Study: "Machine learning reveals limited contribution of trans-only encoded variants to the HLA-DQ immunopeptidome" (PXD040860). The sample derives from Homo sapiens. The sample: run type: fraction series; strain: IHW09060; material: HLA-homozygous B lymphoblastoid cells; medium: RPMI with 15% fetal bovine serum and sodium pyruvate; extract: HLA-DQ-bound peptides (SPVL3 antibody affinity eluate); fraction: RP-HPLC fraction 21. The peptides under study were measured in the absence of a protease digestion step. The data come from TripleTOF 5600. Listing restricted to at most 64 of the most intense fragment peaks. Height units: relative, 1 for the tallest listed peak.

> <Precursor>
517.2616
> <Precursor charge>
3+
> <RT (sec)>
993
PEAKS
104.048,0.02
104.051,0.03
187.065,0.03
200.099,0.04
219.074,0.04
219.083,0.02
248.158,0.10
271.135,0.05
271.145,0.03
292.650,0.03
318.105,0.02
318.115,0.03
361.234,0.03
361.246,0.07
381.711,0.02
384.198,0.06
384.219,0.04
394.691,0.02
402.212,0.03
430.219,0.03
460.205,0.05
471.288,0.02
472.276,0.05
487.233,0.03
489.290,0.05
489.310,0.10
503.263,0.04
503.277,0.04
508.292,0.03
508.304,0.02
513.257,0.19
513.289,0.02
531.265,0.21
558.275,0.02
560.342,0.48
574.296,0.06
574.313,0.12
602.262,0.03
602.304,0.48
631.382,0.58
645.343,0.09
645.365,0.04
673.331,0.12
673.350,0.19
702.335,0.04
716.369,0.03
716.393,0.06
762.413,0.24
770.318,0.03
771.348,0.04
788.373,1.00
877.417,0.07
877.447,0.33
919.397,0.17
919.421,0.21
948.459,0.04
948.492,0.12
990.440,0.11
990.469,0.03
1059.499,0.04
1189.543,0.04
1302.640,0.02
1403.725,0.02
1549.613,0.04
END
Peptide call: RSWTAADMAAQITK, near certain, 99%
Mods: none
Formula: C66H108N20O21S
Matched intensity: 80%
Bond coverage: 11 of 13
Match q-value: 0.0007
Measured neutral mass: 1548.763 Da
Peaks accounted for: y2 +TK = 248.16, y3 +I = 361.25, y4 +Q = 489.31, y5 +A = 560.34, y6 +A = 631.38, y7 +M = 762.41, y7(2+) = 381.71, y8 +D = 877.45, y9 +A = 948.49, b3 +RSW = 430.22, b4 +T = 531.27, b5 +A = 602.30, b6 +A = 673.35, b7 +D = 788.37, b7(2+) = 394.69, b8 +M = 919.42, b8(2+) = 460.21, b9 +A = 990.44, b11 +AQ = 1189.54, b12 +I = 1302.64, b13 +T = 1403.73, b13(2+) = 702.34, y4-H2O = 471.29, y4-NH3 = 472.28, b4-H2O = 513.26, b5-H2O(2+) = 292.65, b7-NH3 = 771.35, a3 = 402.21, a4 = 503.28, a5 = 574.31, a6 = 645.34, int. AAQ = 271.15, int. ADM = 318.12, int. AAQI = 384.22, imm(M) = 104.05